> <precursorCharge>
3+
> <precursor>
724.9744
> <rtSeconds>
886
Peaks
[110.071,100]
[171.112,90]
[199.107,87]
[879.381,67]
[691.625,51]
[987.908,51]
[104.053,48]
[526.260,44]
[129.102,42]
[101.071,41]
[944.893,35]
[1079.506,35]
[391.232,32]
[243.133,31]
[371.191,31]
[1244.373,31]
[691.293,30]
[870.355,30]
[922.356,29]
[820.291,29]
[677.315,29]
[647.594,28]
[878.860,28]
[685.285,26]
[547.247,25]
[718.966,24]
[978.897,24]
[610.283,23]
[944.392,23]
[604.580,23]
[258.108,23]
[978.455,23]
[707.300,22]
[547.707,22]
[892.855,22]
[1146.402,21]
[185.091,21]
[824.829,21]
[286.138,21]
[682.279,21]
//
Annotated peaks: 101.071 (immonium Q), 104.053 (immonium M), 110.071 (immonium H), 171.112 (a2), 185.091 (int PS), 199.107 (b2), 243.133 (y2-18), 258.108 (int QE), 286.138 (b3), 371.191 (y3-18), 526.260 (y4), 547.707 (b9(2+)), 677.315 (y11(2+)), 691.293 (y17(3+)), 691.625 (y17(3+) iso1), 718.966 (p-18(3+)), 820.291 (b7), 870.355 (y14-17(2+)), 892.855 (b15(2+)), 944.392 (y15(2+)), 944.893 (y15(2+) iso1), 978.455 (y8), 978.897 (y16-18(2+)), 987.908 (y16(2+)), 1079.506 (y9)
Hits:
1) TPSMC(+57.02)QDHHTVHTDHQEL - 0.99
Modifications: carbamidomethylation on C5
Chemical formula: C88H133N29O32S2
Error: -4.6 ppm
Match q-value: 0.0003
Order not fixed by the main ion series: M4-D7, V11-D14, Q16-L18

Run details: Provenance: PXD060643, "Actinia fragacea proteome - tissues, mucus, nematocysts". The sample was prepared from Actinia fragacea. Sample conditions: extract: SDT buffer protein extract, trypsin digest. Digest: trypsin. The instrument used was Q Exactive HF.